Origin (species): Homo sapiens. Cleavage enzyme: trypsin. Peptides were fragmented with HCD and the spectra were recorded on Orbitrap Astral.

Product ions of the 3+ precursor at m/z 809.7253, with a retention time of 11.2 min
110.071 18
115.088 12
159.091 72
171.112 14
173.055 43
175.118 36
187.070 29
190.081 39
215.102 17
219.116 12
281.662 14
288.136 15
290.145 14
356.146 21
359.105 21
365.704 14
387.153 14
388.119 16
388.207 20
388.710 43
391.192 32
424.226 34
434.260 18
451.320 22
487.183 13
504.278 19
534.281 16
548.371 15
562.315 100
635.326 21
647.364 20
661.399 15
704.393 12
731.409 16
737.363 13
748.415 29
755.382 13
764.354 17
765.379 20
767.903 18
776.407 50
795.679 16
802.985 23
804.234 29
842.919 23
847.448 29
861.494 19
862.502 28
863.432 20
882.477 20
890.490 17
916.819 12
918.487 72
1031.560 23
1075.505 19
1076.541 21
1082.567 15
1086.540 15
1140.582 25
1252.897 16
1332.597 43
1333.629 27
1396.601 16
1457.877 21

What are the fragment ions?
175.118  y1
290.145  y2
387.153  int(GAEE)
391.192  y3
434.260  b1
504.278  y4
562.315  b2
635.326  y5
748.415  a4
764.354  y6
776.407  b4
847.448  b5
863.432  y7
890.490  a6
918.487  b6
1031.560  b7
1075.505  y9-CH4SO
1396.601  y12

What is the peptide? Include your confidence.
[TMTpro]-EQVDAALGAEEM[Oxidation]VEMLTDR
Confidence: 0.99

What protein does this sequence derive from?
Dynactin subunit 1 (DCTN1, Q14203), residues 428 to 446.

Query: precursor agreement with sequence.
Calculated m/z 809.7283 implies an error of -3.7 ppm.

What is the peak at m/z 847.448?
The ion b5 accounts for m/z 847.448: the first 5 residues (EQVDA), charge 1+.

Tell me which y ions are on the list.
y1, y2, y3, y4, y5, y6, y7 and y12.